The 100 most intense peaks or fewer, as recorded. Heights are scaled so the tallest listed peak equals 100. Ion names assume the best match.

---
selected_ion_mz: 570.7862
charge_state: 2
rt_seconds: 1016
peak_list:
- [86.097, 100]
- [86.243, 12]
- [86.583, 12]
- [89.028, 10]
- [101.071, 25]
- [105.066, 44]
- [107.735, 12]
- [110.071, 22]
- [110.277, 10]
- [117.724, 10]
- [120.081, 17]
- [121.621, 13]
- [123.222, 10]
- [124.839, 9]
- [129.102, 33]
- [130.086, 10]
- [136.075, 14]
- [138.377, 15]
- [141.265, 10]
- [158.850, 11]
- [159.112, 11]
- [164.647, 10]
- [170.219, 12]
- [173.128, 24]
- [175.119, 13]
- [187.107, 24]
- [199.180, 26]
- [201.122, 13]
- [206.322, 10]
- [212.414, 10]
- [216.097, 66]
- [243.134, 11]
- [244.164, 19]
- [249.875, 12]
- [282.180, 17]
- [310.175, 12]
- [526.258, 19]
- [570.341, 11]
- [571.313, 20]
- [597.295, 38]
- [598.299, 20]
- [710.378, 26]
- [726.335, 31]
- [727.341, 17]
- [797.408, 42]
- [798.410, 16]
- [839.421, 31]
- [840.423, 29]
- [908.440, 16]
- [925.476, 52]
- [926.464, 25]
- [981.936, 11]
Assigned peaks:
y(1) +R: 175.12
y(4) +STY: 526.26
y(5) +A: 597.30
y(6) +L: 710.38
y(7) +S: 797.41
y(8) +Q: 925.48
b(2) +SQ: 216.10
y(8)-NH3: 908.44
imm(L/I): 86.10
imm(Q): 101.07
imm(Y): 136.08
y(5) 13C: 598.30
y(7) 13C: 798.41
Ranking:
  SQQSLASTYR, 99%
Chemical formula: C47H77N15O18
Error: +0.7 ppm
Bond coverage: 6 of 9
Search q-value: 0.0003
Order not fixed by the main ion series: S1-Q2, S7-Y9

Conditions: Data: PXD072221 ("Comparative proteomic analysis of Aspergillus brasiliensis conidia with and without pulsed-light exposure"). Sample from Aspergillus brasiliensis CBS 101740. Conditions of this sample: strain: CBS 101740; material: conidia; treatment: pulsed light; dose: 1.24 J/cm2. The sample was digested using trypsin. The data come from Q Exactive HF.